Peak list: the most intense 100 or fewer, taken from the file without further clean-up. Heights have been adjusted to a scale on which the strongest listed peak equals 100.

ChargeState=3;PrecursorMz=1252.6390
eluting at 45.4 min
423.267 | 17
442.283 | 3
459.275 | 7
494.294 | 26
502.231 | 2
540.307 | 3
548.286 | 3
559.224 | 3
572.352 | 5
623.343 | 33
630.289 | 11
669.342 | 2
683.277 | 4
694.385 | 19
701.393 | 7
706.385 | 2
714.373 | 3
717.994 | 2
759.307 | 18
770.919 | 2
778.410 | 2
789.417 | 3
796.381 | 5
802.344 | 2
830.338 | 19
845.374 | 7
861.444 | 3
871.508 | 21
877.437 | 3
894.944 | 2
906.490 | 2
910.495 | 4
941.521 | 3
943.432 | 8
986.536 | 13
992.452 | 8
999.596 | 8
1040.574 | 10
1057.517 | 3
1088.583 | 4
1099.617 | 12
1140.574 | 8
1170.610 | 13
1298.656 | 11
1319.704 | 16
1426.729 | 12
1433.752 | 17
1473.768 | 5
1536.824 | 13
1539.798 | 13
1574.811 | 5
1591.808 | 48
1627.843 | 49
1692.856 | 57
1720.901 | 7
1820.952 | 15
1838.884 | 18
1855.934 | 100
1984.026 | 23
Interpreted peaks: 459.275 (y4), 572.352 (y5), 701.393 (y6), 871.508 (y8), 986.536 (y9), 1099.617 (y10), 1319.704 (y12), 1433.752 (y13), 1591.808 (y15), 1692.856 (y16), 1855.934 (y17), 941.521 (b9), 1040.574 (b10), 1298.656 (b12), 1426.729 (b13), 1539.798 (b14), 623.343 (y11-17^2), 1574.811 (y15-17), 1838.884 (y17-17), 540.307 (PLTVE internal)
Likeliest peptide: KQSQSAPLTVEEQIM(+15.99)TIYTGTNGYLDGLEIGQVR (90%)
Calculated mass: 3754.8724 Da; Precursor error: +6.1 ppm; Bond coverage: 16 of 33; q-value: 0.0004; Protein: ATP synthase subunit alpha, chloroplastic (atpA, P56757); Position in protein: 422-455; Residues whose order the peaks leave open: K1-T9, M15-I17, G20-T21, G23-Y24, G27-L28, G31-R34

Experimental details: organism=Arabidopsis thaliana. Recorded for this sample: strain: Col-0; time: 2.5 weeks growth; medium: soil, 16 hour photoperiod. The protein sample was treated with trypsin for digestion. Spectra were acquired on Q Exactive.